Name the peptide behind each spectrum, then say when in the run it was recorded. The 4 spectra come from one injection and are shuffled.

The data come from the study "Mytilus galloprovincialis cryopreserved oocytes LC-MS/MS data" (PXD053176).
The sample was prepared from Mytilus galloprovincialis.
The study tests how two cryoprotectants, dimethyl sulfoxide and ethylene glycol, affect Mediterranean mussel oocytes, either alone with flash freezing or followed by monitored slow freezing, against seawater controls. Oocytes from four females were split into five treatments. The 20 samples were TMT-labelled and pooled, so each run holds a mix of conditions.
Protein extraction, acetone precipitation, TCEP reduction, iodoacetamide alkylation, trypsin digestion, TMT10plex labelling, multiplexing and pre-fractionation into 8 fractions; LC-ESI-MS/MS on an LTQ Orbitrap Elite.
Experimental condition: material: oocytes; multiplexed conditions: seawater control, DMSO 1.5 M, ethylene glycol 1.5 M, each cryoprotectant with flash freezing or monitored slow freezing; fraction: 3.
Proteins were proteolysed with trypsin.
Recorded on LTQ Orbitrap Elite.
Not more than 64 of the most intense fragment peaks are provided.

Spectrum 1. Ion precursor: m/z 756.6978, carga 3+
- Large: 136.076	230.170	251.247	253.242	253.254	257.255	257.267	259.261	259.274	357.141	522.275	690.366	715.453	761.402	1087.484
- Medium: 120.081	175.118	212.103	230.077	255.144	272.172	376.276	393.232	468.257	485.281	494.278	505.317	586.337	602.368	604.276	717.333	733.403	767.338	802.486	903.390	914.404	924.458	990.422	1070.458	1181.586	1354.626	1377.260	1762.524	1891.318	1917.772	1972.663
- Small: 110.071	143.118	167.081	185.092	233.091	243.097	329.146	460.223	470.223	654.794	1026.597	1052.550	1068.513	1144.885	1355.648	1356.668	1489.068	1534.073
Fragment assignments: [(175.118, "y1"), (272.172, "y2"), (717.333, "y6"), (903.390, "y8"), (990.422, "y9"), (1087.484, "y10"), (393.232, "b1"), (522.275, "b2"), (690.366, "b4"), (761.402, "b5"), (924.458, "b6"), (1068.513, "b8"), (1181.586, "b9"), (255.144, "y2-NH3"), (1070.458, "y10-NH3"), (494.278, "a2"), (733.403, "a5"), (136.076, "Imm-Y"), (230.170, "tag ion")]
Peptide: [+229.1629]-YEPAAYSGLPSADNMEAPR (confidence 99%)
RT (min): 121.5

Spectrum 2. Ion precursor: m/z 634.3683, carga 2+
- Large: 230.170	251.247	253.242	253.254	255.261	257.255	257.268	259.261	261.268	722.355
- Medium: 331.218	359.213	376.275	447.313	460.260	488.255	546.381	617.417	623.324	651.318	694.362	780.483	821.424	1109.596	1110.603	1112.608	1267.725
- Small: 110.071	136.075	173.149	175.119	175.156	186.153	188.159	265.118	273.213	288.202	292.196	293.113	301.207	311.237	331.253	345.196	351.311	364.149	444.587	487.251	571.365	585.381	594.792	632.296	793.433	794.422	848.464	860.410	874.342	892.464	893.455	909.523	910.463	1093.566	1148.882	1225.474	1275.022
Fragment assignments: [(376.275, "y1"), (447.313, "y2"), (546.381, "y3"), (617.417, "y4"), (780.483, "y5"), (909.523, "y6"), (359.213, "b1"), (488.255, "b2"), (651.318, "b3"), (722.355, "b4"), (821.424, "b5"), (892.464, "b6"), (331.218, "a1"), (460.260, "a2"), (623.324, "a3"), (694.362, "a4"), (793.433, "a5"), (1267.725, "precursor"), (364.149, "int EYA"), (136.075, "Imm-Y"), (230.170, "tag ion")]
Peptide: [+229.1629]-EEYAVAK[+229.1629] (confidence 99%)
RT (min): 80.8

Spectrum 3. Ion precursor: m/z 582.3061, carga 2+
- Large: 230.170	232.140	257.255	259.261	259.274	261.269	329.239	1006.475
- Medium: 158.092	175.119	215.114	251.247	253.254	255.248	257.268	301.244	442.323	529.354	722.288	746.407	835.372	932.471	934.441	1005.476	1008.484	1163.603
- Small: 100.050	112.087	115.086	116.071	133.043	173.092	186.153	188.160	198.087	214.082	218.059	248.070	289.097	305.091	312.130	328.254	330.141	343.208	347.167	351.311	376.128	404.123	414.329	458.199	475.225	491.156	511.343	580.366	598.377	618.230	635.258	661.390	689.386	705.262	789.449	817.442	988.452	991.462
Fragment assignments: [(175.119, "y1"), (232.140, "y2"), (347.167, "y3"), (475.225, "y5"), (635.258, "y6"), (722.288, "y7"), (835.372, "y8"), (329.239, "b1"), (442.323, "b2"), (529.354, "b3"), (689.386, "b4"), (746.407, "b5"), (817.442, "b6"), (932.471, "b7"), (158.092, "y1-NH3"), (215.114, "y2-NH3"), (330.141, "y3-NH3"), (458.199, "y5-NH3"), (618.230, "y6-NH3"), (705.262, "y7-NH3"), (511.343, "b3-H2O"), (301.244, "a1"), (414.329, "a2"), (661.390, "a4"), (789.449, "a6"), (1163.603, "precursor"), (289.097, "int C[+57.0215]GA"), (305.091, "int SC[+57.0215]G"), (376.128, "int SC[+57.0215]GA"), (404.123, "int C[+57.0215]GAD"), (112.087, "Imm-R-NH3"), (133.043, "Imm-C(cam)"), (230.170, "tag ion")]
Peptide: [+229.1629]-VISC[+57.0215]GADGR (confidence 99%)
RT (min): 64.3

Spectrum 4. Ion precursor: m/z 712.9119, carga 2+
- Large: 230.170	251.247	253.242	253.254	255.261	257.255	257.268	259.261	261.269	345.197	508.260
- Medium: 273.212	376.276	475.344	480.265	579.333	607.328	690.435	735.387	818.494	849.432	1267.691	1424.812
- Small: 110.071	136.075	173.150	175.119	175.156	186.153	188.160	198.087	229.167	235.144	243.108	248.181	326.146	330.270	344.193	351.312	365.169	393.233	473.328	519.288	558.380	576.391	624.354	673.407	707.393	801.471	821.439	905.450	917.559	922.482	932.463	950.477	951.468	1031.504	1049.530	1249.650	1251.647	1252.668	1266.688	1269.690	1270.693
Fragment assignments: [(376.276, "y1"), (475.344, "y2"), (576.391, "y3"), (690.435, "y4"), (818.494, "y5"), (917.559, "y6"), (345.197, "b1"), (508.260, "b2"), (607.328, "b3"), (735.387, "b4"), (849.432, "b5"), (950.477, "b6"), (558.380, "y3-H2O"), (673.407, "y4-NH3"), (801.471, "y5-NH3"), (932.463, "b6-H2O"), (480.265, "a2"), (579.333, "a3"), (707.393, "a4"), (821.439, "a5"), (922.482, "a6"), (1424.812, "precursor"), (136.075, "Imm-Y"), (230.170, "tag ion")]
Peptide: [+229.1629]-DYVQNTVK[+229.1629] (confidence 99%)
RT (min): 83.4